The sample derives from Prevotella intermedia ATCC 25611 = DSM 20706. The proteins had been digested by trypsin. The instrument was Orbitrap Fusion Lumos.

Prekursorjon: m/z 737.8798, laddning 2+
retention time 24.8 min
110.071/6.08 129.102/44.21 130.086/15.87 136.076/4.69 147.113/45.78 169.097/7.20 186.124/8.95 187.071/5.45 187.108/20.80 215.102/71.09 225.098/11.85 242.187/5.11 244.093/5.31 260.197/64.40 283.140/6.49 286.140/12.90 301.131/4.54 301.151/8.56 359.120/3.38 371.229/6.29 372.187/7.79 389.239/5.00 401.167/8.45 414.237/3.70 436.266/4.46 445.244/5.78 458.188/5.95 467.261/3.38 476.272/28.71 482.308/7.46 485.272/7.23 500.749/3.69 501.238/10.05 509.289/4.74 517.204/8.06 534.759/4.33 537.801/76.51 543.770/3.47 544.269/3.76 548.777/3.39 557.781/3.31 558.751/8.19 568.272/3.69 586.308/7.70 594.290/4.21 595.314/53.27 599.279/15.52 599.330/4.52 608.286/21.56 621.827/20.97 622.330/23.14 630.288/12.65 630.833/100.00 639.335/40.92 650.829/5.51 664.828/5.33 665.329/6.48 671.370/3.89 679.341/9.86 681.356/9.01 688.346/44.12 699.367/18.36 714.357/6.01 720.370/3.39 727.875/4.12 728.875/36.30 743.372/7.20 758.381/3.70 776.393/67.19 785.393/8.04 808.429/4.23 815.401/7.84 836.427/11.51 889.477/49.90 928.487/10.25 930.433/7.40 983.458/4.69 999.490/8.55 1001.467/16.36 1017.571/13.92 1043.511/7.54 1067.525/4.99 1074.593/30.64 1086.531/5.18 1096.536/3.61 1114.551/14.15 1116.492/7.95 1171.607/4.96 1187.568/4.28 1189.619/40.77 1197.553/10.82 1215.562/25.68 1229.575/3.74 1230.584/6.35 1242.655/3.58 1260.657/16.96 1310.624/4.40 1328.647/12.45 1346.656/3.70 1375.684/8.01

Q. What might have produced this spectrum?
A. VDAN[Deamidated]GKIHYSEIK (99%)

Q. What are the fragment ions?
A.
y1 +K 147.113
y2 +I 260.197
y3 +E 389.239
y4 +S 476.272
y5 +Y 639.335
y6 +H 776.393
y7 +I 889.477
y7^2+ 445.244
y8 +K 1017.571
y8^2+ 509.289
y9 +G 1074.593
y9^2+ 537.801
y10 +N[Deamidated] 1189.619
y10^2+ 595.314
y11 +A 1260.657
y11^2+ 630.833
y12 +D 1375.684
y12^2+ 688.346
b2 +VD 215.102
b3 +A 286.140
b4 +N[Deamidated] 401.167
b5 +G 458.188
b7 +KI 699.367
b8 +H 836.427
b9 +Y 999.490
b10 +S 1086.531
b11 +E 1215.562
b11^2+ 608.286
b12 +I 1328.647
b12^2+ 664.828
y1-H2O 129.102
y1-NH3 130.086
y2-H2O 242.187
y3-H2O 371.229
y6-H2O 758.381
y10-H2O 1171.607
y10-H2O^2+ 586.308
y11-H2O 1242.655
y11-H2O^2+ 621.827
y12-H2O^2+ 679.341
b6-H2O 568.272
b7-H2O 681.356
b10-H2O^2+ 534.759
b11-H2O 1197.553
b11-H2O^2+ 599.279
a2 187.108
a7 671.370
a8 808.429
a11 1187.568
parent-H2O^2+ 728.875
internal GK 186.124
internal DA 187.071
internal AN[Deamidated]G 244.093
internal HY 301.131
internal N[Deamidated]GK 301.151
internal DAN[Deamidated]G 359.120
internal AN[Deamidated]GK 372.187
internal N[Deamidated]GKI 414.237
internal GKIH 436.266
internal HYSE 517.204
imm(H) 110.071
imm(Y) 136.076
y11-H2O^2+ 13C 622.330
b12^2+ 13C 665.329

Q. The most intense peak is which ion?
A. The peak at m/z 630.833 is the ion y11^2+, which here means the last 11 residues (ANGKIHYSEIK), charge 2+.

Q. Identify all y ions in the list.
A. y1, y2, y3, y4, y5, y6, y7, y8, y9, y10, y11 and y12.

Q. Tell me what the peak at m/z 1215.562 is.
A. Identity of m/z 1215.562: b11 - the first 11 residues (VDANGKIHYSE), charge 1+.

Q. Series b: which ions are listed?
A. b2, b3, b4, b5, b7, b8, b9, b10, b11 and b12.